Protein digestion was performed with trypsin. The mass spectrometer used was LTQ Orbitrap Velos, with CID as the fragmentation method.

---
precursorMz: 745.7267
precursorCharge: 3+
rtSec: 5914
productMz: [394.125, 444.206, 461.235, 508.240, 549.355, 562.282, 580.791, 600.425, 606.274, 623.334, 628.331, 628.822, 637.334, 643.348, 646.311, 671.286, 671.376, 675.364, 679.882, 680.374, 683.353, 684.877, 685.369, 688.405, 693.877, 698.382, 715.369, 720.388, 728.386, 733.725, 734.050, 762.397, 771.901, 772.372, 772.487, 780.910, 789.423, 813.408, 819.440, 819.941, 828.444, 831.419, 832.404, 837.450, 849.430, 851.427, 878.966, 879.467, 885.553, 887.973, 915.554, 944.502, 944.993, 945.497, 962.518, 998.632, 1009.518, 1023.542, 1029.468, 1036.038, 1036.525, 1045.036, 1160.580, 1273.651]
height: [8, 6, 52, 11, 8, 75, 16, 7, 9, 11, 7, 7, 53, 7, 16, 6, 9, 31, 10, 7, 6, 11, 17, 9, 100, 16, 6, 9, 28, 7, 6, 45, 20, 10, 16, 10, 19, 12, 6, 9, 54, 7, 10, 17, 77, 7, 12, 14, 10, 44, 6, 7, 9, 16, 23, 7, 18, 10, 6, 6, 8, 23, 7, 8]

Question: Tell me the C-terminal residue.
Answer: It is lysine (K).

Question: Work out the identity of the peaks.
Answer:
693.877,b13++
849.430,y8
562.282,y5
828.444,b16-H2O++
637.334,b12++
461.235,y4
762.397,y7
887.973,b17++
675.364,y6
728.386,b14-H2O++
962.518,y9
1045.036,b20++
771.901,b15-H2O++
1009.518,b19++
685.369,b13-NH3++
837.450,b16++
580.791,b11++
945.497,b18++ isotope
698.382,b7-H2O
879.467,b17-NH3++
878.966,b17-H2O++
684.877,b13-H2O++
780.910,b15++
832.404,y8-NH3
944.993,b18++
1036.525,b20-NH3++
1273.651,b12
831.419,y8-H2O
628.822,b12-NH3++
1160.580,b11
944.502,b9
628.331,b12-H2O++
444.206,y4-NH3
1036.038,b20-H2O++

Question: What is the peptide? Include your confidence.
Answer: SSVSNLKEVTDILSSITNEAK
Conf.: very high
Other candidates: none close

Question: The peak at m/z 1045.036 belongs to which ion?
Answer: m/z 1045.036: b20++, the first 20 residues (SSVSNLKEVTDILSSITNEA), charge 2+.